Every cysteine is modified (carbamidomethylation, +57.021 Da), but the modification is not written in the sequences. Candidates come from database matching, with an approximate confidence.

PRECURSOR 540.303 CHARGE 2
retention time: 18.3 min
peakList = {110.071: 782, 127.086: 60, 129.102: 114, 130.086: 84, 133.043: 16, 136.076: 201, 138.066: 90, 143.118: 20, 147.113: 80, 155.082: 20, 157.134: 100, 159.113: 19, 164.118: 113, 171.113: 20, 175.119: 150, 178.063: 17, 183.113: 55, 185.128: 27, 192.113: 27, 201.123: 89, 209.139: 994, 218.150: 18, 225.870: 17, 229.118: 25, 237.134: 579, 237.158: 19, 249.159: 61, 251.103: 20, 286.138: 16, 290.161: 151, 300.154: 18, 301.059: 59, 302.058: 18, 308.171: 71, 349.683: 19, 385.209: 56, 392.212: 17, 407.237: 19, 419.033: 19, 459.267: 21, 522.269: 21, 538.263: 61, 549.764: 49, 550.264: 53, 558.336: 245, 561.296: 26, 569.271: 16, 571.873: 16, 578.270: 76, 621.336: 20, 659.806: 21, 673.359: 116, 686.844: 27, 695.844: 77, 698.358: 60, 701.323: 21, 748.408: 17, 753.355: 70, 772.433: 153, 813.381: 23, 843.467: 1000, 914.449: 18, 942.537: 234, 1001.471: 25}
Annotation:
y1: 175.119
y4: 459.267
y5: 558.336
y6: 673.359
y7: 772.433
y8: 843.467
y9: 942.537
b2: 237.134
b3: 308.171
b4: 407.237
b5: 522.269
b6: 621.336
b3-H2O: 290.161
a2: 209.139
internal VA-CO: 143.118
internal VA: 171.113
internal AVD: 286.138
internal VAVD: 385.209
immonium H: 110.071
Candidates:
  HVAVDVVQGR 99%
Modifications: none | Calculated monoisotopic mass: 1078.5883 Da | Cleavages seen: 7 of 9 | Species: Homo sapiens

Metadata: Taxon: Homo sapiens. Sample conditions: material: urine; clinical group: healthy; extract: protein fraction (ultrafiltration retentate, digested); fraction: fraction 6; method: LC-MS/MS, Q Exactive. The fragments were produced by HCD.